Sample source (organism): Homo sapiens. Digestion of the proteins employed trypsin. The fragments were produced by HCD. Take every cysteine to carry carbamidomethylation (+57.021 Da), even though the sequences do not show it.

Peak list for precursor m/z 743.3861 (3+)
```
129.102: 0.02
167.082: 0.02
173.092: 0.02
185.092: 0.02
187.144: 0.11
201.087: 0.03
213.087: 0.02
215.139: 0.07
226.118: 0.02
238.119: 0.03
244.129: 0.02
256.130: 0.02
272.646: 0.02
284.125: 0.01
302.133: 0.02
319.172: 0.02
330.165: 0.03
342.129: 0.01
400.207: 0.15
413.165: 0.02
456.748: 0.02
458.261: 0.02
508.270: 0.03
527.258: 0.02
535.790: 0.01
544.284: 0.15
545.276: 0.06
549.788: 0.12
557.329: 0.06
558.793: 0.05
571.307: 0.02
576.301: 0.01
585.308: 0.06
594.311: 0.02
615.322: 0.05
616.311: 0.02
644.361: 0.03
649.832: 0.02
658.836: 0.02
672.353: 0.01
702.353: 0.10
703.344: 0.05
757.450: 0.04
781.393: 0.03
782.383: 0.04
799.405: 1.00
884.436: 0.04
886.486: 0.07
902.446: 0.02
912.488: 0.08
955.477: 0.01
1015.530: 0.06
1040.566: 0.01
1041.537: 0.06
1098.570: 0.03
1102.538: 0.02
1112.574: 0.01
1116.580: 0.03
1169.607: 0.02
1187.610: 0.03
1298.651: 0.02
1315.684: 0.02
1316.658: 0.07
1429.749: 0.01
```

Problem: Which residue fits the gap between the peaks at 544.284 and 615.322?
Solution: Gap: 71.038 | Match: alanine (A) | Residue mass: 71.037

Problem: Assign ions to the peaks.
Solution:
167.082 int(PS-H2O)
173.092 int(TA)
185.092 int(PS)
187.144 a_2
201.087 int(AQ[+0.9840])
215.139 b_2
226.118 int(PQ)
238.119 int(PSA-H2O)
244.129 int(DK)
256.130 int(PSA)
272.646 y_5^2
284.125 int(ETA-H2O)
302.133 int(ETA)
319.172 y_3
330.165 b_3
400.207 y_8^2
456.748 y_9^2
458.261 b_4
508.270 b_9^2
527.258 y_5-NH3
544.284 y_5
549.788 b_10-H2O^2
557.329 b_5
558.793 b_10^2
585.308 b_11-H2O^2
594.311 b_11^2
615.322 y_6
644.361 b_6
649.832 b_12-H2O^2
658.836 b_12^2
702.353 y_7
757.450 b_7
781.393 y_8-H2O
782.383 y_8-NH3
799.405 y_8
886.486 b_8
912.488 y_9
1015.530 b_9
1041.537 y_10
1098.570 b_10-H2O
1112.574 y_11
1116.580 b_10
1169.607 b_11-H2O
1187.610 b_11
1298.651 b_12-H2O
1316.658 b_12
1429.749 b_13

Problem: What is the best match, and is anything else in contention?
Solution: TLDKVSLEETAQ[+0.9840]LPSAPQGSR [99%]

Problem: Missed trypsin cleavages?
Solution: 1, namely after K4.

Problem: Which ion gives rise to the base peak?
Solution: At m/z 799.405 the ion is y_8, which denotes the last 8 residues (PSAPQGSR), charge 1+.